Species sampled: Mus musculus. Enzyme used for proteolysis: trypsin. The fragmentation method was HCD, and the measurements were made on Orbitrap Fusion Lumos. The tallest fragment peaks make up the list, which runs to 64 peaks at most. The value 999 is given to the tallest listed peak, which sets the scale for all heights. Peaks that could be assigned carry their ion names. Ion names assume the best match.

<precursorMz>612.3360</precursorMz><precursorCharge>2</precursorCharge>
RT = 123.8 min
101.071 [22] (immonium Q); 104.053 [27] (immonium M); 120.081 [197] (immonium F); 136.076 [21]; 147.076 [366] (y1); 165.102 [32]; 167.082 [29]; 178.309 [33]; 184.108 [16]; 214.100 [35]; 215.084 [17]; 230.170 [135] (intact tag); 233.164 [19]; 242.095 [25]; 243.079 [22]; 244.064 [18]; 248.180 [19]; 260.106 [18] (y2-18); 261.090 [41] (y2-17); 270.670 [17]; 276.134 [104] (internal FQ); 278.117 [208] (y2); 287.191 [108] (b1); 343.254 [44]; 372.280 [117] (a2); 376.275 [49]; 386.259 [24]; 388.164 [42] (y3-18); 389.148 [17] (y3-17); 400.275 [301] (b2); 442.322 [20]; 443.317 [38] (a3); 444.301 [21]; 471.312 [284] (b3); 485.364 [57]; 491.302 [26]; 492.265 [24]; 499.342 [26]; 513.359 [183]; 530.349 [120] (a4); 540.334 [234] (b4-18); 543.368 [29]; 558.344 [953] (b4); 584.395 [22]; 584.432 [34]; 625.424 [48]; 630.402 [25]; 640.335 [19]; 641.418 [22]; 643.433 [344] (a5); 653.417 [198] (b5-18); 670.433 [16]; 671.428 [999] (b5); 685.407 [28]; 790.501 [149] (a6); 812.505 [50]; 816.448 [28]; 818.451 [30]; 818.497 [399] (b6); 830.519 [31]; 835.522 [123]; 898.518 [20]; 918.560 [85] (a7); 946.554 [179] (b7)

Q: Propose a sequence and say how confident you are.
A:
1. [+229.1629]-GLASLFQMQ, probability 99%

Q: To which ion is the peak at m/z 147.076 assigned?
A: m/z 147.076 is assigned as y1, that is, the last residue (Q), charge 1+.

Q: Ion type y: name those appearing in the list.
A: y1 and y2.

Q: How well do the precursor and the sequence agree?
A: With a calculated m/z of 612.3364, the error comes to -0.7 ppm.